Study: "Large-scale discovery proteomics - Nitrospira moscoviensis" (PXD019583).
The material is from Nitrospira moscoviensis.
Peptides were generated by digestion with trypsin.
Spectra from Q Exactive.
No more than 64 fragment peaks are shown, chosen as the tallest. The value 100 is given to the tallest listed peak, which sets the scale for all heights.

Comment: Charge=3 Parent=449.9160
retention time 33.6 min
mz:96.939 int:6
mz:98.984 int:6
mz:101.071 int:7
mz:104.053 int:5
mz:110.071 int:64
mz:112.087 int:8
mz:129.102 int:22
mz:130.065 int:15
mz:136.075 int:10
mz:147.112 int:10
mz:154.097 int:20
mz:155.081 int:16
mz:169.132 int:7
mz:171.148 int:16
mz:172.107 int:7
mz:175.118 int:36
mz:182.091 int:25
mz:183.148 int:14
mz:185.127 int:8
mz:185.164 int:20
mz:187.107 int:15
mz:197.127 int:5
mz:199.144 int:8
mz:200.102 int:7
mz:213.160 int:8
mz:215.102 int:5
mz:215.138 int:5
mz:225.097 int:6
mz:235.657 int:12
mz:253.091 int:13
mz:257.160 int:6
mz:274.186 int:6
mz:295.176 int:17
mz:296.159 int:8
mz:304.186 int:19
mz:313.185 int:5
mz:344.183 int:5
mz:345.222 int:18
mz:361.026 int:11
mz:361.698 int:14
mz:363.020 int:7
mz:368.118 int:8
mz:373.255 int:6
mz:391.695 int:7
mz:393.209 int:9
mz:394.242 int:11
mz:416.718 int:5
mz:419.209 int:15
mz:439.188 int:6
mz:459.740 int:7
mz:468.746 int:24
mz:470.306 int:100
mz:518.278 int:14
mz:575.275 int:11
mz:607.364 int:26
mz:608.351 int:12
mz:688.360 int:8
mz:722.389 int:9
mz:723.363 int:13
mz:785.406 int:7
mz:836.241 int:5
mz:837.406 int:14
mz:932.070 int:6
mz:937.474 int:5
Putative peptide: QALVVDDHPVVR
Assignment confidence: 99%
Formula: C59H98N18O18
Theoretical neutral mass: 1346.7306 Da
Matched intensity: 71%
Cleavages seen: 10 of 11
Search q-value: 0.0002
Taxon: Nitrospira moscoviensis
Fragment assignments:
mz:96.939 int:6 n/a
mz:98.984 int:6 n/a
mz:101.071 int:7 a1
mz:104.053 int:5 n/a
mz:110.071 int:64 imm(H)
mz:112.087 int:8 imm(R-NH3)
mz:129.102 int:22 n/a
mz:130.065 int:15 n/a
mz:136.075 int:10 n/a
mz:147.112 int:10 n/a
mz:154.097 int:20 n/a
mz:155.081 int:16 n/a
mz:169.132 int:7 PV-CO internal
mz:171.148 int:16 VV-CO internal
mz:172.107 int:7 a2
mz:175.118 int:36 y1
mz:182.091 int:25 b2-H2O
mz:183.148 int:14 n/a
mz:185.127 int:8 AL internal
mz:185.164 int:20 LV-CO internal
mz:187.107 int:15 VD-CO internal
mz:197.127 int:5 PV internal
mz:199.144 int:8 VV internal
mz:200.102 int:7 b2
mz:213.160 int:8 LV internal
mz:215.102 int:5 VD internal
mz:215.138 int:5 n/a
mz:225.097 int:6 DH-CO internal
mz:235.657 int:12 y4++
mz:253.091 int:13 DH internal
mz:257.160 int:6 y2-NH3
mz:274.186 int:6 y2
mz:295.176 int:17 b3-H2O
mz:296.159 int:8 b3-NH3
mz:304.186 int:19 y5++
mz:313.185 int:5 b3
mz:344.183 int:5 n/a
mz:345.222 int:18 n/a
mz:361.026 int:11 n/a
mz:361.698 int:14 y6++
mz:363.020 int:7 n/a
mz:368.118 int:8 DDH internal
mz:373.255 int:6 y3
mz:391.695 int:7 n/a
mz:393.209 int:9 n/a
mz:394.242 int:11 b4-H2O
mz:416.718 int:5 n/a
mz:419.209 int:15 y7++
mz:439.188 int:6 n/a
mz:459.740 int:7 y8-H2O++
mz:468.746 int:24 y8++
mz:470.306 int:100 y4
mz:518.278 int:14 y9++
mz:575.275 int:11 n/a
mz:607.364 int:26 y5
mz:608.351 int:12 n/a
mz:688.360 int:8 n/a
mz:722.389 int:9 y6
mz:723.363 int:13 b7-H2O
mz:785.406 int:7 n/a
mz:836.241 int:5 n/a
mz:837.406 int:14 y7
mz:932.070 int:6 n/a
mz:937.474 int:5 n/a